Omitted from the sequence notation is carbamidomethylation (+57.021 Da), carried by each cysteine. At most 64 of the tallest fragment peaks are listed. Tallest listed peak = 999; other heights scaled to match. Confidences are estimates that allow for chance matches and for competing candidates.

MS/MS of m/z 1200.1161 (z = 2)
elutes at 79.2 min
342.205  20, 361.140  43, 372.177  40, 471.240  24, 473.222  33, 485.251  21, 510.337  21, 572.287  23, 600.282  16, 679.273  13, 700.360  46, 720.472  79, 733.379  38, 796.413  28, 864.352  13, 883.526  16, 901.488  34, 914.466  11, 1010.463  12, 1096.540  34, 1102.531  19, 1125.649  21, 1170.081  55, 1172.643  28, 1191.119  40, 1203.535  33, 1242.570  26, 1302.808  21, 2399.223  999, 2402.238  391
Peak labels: y4 at 510.337; y6 +PI at 720.472; y7 +Y at 883.526; y9 +LE at 1125.649; b3 +DLL at 342.205; b4 +E at 471.240; b5 +E at 600.282; b7-H2O at 796.413; a5 at 572.287; p-H2O++ at 1191.119
Shortlist:
- DLLEETISEEDLEYPIIHLK 0.90
Mass error: +0.9 ppm | Cleavages seen: 7 of 19 | Observed mass: 2398.218 Da | Residues whose order the peaks leave open: D1-L3, T6-D11, L12-E13, P15-I16, I17-K20

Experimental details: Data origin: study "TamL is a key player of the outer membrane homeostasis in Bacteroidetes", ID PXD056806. The sample was prepared from Flavobacterium johnsoniae. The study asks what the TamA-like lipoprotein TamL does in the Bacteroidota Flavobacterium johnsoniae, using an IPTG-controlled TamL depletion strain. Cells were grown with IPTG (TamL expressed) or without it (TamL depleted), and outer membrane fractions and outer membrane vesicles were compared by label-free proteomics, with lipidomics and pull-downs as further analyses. Conditions of this sample: medium: CYE medium. Digestion was done with trypsin. Mass spectrometer: timsTOF Pro.